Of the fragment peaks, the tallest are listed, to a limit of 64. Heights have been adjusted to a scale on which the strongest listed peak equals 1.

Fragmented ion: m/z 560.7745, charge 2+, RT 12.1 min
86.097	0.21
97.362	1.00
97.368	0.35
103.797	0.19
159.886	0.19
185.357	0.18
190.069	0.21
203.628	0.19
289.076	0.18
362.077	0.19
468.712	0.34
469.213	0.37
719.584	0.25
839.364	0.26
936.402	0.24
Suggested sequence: IAPSGTNM(ox)TGR (low, 60%)
Assigned peaks:
86.097 → immonium L/I
468.712 → y9++
469.213 → y9++ 13C
839.364 → y8
936.402 → y9

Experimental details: Biological source: Paracoccus denitrificans SD1. Protease used: trypsin. The fragmentation method was HCD, and the measurements were made on Orbitrap Exploris 480.